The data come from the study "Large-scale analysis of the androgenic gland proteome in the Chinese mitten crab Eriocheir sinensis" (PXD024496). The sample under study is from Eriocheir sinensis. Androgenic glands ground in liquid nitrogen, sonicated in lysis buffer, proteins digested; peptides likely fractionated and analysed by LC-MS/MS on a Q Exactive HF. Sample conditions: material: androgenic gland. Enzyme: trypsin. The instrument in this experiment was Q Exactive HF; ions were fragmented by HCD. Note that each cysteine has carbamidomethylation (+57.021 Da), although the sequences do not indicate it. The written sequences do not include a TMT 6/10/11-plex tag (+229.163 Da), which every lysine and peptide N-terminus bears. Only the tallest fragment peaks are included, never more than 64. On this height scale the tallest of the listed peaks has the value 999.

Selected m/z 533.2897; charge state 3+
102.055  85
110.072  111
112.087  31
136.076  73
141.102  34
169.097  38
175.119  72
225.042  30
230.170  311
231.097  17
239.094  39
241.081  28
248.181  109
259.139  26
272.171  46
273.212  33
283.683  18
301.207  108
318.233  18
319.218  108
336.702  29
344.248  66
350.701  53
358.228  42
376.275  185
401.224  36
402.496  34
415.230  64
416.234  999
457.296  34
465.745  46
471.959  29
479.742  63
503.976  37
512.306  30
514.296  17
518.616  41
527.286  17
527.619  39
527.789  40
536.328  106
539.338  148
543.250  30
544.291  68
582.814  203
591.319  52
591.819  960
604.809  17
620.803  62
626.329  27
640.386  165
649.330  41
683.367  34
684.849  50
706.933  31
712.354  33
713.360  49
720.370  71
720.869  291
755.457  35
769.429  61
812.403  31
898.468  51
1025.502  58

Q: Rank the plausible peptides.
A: AN(deam)QREETYK (confidence 0.99)

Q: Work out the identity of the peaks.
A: {"416.234": "b2", "591.819": "y7^2", "230.170": "tag ion", "582.814": "y7-H2O^2", "376.275": "y1", "640.386": "y3", "539.338": "y2", "301.207": "b1", "102.055": "E immonium", "136.076": "Y immonium", "544.291": "b3", "479.742": "b6^2", "769.429": "y4", "350.701": "b4^2", "898.468": "y5", "649.330": "y8^2", "527.789": "y6^2", "527.619": "p-NH3^3", "683.367": "b4-NH3", "273.212": "a1", "812.403": "b5-NH3", "112.087": "R-NH3 immonium", "543.250": "internal QREE", "527.286": "p-H2O^3", "231.097": "internal ET"}